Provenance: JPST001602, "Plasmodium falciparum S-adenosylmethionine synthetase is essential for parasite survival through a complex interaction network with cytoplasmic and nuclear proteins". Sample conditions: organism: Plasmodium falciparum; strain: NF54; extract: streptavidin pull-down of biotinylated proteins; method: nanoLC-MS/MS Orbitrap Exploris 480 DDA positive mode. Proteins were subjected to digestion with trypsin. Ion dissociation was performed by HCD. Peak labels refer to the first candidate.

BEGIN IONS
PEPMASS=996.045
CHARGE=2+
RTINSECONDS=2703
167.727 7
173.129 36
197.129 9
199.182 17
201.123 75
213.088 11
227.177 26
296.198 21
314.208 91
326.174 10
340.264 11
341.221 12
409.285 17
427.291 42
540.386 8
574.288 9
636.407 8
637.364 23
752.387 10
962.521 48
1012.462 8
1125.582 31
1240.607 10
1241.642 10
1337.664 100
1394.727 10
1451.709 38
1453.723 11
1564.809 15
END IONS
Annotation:
| m/z | ion |
|---|---|
| 637.364 | y_5 |
| 752.387 | y_6 |
| 962.521 | y_8 |
| 1125.582 | y_9 |
| 1240.607 | y_10 |
| 1337.664 | y_11 |
| 1451.709 | y_12 |
| 1564.809 | y_13 |
| 201.123 | b_2 |
| 314.208 | b_3 |
| 427.291 | b_4 |
| 296.198 | b_3-H2O |
| 409.285 | b_4-H2O |
| 636.407 | b_6-H2O |
| 173.129 | a_2 |
| 199.182 | internal IL-CO |
| 213.088 | internal PD |
| 227.177 | internal IL |
| 341.221 | internal LLN |
| 574.288 | internal PLDTF |
Candidate: TVILLNPDYPLDTFLEK
Confidence: 99%
Modifications: none; Calculated mass: 1990.0663 Da; Share of listed intensity explained: 88%; Cleavages seen: 10 of 16; Precursor neutral mass: 1990.075 Da; Order not shown by the fragments: T1-V2, P10-L11, T13-K17